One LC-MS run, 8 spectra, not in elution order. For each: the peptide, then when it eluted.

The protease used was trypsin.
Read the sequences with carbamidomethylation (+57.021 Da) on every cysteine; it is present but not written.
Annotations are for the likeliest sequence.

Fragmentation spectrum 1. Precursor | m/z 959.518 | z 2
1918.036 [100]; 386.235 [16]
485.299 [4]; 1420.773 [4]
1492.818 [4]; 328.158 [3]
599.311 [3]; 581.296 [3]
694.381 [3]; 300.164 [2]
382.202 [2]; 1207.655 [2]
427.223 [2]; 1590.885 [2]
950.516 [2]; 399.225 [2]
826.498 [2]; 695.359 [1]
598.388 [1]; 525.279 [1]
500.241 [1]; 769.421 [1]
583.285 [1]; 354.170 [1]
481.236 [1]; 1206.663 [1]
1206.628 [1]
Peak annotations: 386.235 (y4+), 485.299 (y5+ +V), 598.388 (y6+ +I), 826.498 (y8+ +EV), 1206.663 (y12+), 1420.773 (y14+ +TI), 1590.885 (y16+ +VA), 328.158 (b4+), 427.223 (b5+ +V), 599.311 (b7+ +AT), 769.421 (b9+ +IG), 481.236 (b6-NH3+), 581.296 (b7-H2O+), 694.381 (b8-H2O+), 695.359 (b8-NH3+), 300.164 (a4+), 950.516 (p-H2O++), 1918.036 (p+)
Plausible peptides:
- GGNVVATIGGEHEVIVPAAK (confidence 99%)
Elution time: 42.6 minutes

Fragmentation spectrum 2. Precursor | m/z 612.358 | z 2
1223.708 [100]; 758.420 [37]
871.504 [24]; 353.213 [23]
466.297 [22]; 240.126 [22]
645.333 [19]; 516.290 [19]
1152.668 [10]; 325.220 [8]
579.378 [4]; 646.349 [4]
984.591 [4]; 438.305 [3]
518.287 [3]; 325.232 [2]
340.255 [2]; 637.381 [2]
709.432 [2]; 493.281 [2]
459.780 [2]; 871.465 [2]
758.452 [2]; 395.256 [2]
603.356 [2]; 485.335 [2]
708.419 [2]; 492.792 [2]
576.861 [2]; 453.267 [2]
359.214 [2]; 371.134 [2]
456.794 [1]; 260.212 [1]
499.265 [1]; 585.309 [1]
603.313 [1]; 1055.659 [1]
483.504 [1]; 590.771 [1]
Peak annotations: 516.290 (y4+), 645.333 (y5+ +E), 758.420 (y6+ +L), 871.504 (y7+ +L), 984.591 (y8+ +I), 492.792 (y8++), 1152.668 (y10+ +AP), 353.213 (b4+), 466.297 (b5+ +L), 579.378 (b6+ +L), 708.419 (b7+ +E), 499.265 (y4-NH3+), 325.220 (a4+), 438.305 (a5+), 603.356 (p-H2O++), 1223.708 (p+), 340.255 (ILL internal), 453.267 (LLEP internal)
Plausible peptides:
- AAPILLEPIMR (confidence 99%)
Elution time: 71.0 minutes

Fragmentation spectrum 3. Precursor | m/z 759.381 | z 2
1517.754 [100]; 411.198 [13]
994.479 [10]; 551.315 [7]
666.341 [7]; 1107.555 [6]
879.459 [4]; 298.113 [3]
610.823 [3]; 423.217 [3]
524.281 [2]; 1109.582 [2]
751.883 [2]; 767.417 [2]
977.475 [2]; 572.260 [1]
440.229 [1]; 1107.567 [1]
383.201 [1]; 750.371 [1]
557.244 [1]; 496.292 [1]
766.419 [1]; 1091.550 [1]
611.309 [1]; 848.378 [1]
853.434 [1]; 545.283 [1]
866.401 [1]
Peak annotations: 423.217 (y3+ +FEK), 551.315 (y4+ +K), 666.341 (y5+ +D), 879.459 (y7+ +NV), 440.229 (y7++), 994.479 (y8+ +D), 1107.567 (y9+ +L), 610.823 (y10++ +L), 298.113 (b2+ +(-17.03)-QW), 411.198 (b3+ +L), 524.281 (b4+ +L), 545.283 (y9-H2O++), 383.201 (a3+), 750.371 (p-H2O++), 1517.754 (p+)
Plausible peptides:
- (-17.03)-QWLLDNVDKFEK (confidence 99%)
Elution time: 72.4 minutes

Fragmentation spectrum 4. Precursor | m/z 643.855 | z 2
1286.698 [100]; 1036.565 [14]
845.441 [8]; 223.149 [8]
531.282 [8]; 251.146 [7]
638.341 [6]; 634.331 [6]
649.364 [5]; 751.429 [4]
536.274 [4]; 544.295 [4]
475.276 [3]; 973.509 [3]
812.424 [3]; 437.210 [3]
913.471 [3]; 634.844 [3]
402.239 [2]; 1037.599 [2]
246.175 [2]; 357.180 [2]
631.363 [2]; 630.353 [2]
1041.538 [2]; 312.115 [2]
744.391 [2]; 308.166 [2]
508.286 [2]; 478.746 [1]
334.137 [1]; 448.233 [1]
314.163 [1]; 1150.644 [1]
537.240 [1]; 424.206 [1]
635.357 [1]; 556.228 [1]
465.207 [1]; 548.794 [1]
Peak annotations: 246.175 (y2+ +VK), 475.276 (y4+ +TQ), 638.341 (y5+ +Y), 751.429 (y6+ +L), 1036.565 (y9+ +GEV), 251.146 (b2+ +HI), 308.166 (b3+ +G), 437.210 (b4+ +E), 536.274 (b5+ +V), 649.364 (b6+ +L), 812.424 (b7+ +Y), 913.471 (b8+ +T), 1041.538 (b9+ +Q), 631.363 (b6-H2O+), 448.233 (b8-H2O++), 508.286 (a5+), 634.844 (p-H2O++), 635.357 (p-NH3++), 1286.698 (p+)
Plausible peptides:
- HIGEVLYTQVK (confidence 99%)
Elution time: 25.1 minutes

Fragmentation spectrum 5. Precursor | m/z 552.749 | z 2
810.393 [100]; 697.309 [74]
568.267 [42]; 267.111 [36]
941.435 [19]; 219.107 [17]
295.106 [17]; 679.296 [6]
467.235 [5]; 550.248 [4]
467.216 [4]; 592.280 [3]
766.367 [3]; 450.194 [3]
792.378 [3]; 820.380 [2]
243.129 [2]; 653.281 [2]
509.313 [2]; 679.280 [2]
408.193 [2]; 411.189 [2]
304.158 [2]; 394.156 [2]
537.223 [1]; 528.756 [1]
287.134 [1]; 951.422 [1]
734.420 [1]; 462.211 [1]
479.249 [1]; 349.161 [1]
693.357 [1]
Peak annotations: 304.158 (y2+ +ER), 467.216 (y3+ +Y), 568.267 (y4+ +T), 697.309 (y5+ +E), 349.161 (y5++), 810.393 (y6+ +I), 941.435 (y7+ +M), 295.106 (b2+ +YM), 408.193 (b3+ +I), 537.223 (b4+ +E), 287.134 (y2-NH3+), 450.194 (y3-NH3+), 550.248 (y4-H2O+), 679.296 (y5-H2O+), 792.378 (y6-H2O+), 462.211 (y7-H2O++), 267.111 (a2+), 394.156 (ETY internal)
Plausible peptides:
- YMIETYER (confidence 99%)
Elution time: 24.0 minutes

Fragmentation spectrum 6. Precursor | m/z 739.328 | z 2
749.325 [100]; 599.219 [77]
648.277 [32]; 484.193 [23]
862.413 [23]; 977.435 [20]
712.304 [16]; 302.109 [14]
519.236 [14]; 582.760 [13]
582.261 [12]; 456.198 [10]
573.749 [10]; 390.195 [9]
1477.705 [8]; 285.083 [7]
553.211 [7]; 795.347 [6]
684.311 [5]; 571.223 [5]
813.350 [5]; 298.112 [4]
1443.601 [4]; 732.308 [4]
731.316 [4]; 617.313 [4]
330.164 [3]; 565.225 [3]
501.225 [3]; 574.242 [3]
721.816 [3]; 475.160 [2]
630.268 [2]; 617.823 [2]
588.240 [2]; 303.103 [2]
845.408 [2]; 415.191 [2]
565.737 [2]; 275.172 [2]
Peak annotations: 275.172 (y2+ +QK), 390.195 (y3+ +D), 519.236 (y4+ +E), 648.277 (y5+ +E), 749.325 (y6+ +T), 862.413 (y7+ +I), 977.435 (y8+ +D), 582.261 (y9++ +W), 501.225 (b3+ +QWW), 630.268 (y5-H2O+), 731.316 (y6-H2O+), 732.308 (y6-NH3+), 573.749 (y9-NH3++), 298.112 (b2-NH3+), 484.193 (b3-NH3+), 599.219 (b4-NH3+), 712.304 (b5-NH3+), 813.350 (b6-NH3+), 302.109 (WD internal), 330.164 (DIT internal), 582.760 (y9++ 13C)
Plausible peptides:
- QWWDITEEDQK (confidence 99%)
Elution time: 71.0 minutes

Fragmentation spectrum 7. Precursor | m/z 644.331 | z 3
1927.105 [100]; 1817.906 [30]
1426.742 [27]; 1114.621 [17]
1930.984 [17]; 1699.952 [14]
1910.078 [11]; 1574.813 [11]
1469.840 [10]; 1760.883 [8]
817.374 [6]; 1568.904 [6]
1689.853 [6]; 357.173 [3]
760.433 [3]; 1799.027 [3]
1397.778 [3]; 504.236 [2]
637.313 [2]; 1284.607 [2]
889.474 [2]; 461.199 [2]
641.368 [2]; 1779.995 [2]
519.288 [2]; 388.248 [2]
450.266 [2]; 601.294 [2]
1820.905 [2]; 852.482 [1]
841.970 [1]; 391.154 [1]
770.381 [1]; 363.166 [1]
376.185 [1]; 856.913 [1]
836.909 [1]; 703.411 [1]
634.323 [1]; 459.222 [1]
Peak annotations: 388.248 (y4+), 519.288 (y5+ +M), 760.433 (y7+ +QL), 889.474 (y8+ +E), 1114.621 (y10+ +PK), 1574.813 (y14+), 1689.853 (y15+ +D), 1760.883 (y16+ +A), 1817.906 (y17+ +G), 357.173 (b4+), 504.236 (b5+ +F), 601.294 (b6+ +P), 817.374 (b8+ +TD), 836.909 (y15-NH3++), 1930.984 (p+), 461.199 (DFPT internal)
Plausible peptides:
- IGADFPTDPKEQLMGAIK (confidence 99%)
Elution time: 56.5 minutes

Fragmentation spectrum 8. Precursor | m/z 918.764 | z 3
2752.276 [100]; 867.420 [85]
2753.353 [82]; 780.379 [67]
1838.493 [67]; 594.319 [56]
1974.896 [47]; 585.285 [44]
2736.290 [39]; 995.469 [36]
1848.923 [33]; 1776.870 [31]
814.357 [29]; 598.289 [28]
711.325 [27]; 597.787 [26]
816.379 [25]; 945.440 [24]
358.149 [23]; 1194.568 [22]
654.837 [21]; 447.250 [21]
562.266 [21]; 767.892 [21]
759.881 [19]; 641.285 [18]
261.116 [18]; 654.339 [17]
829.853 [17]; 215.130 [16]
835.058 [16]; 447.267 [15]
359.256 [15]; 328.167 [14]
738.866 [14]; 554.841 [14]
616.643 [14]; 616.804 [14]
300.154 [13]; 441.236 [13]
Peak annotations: 447.250 (y4+), 594.319 (y5+ +F), 780.379 (y7+ +GE), 867.420 (y8+ +S), 995.469 (y9+ +Q), 562.266 (y10++ +Q), 1194.568 (y11+ +A), 597.787 (y11++), 654.339 (y12++ +L), 767.892 (y14++ +NL), 300.154 (b3+ +GLE), 585.285 (b6+ +EGV), 814.357 (b8+ +DN), 1974.896 (b18+), 215.130 (y4-H2O++), 358.149 (GWN internal), 598.289 (y11++ 13C), 654.837 (y12++ 13C)
Plausible peptides:
- GLEEGVDNYGWNLLAQQSGEFTQAK (confidence 99%)
Elution time: 78.4 minutes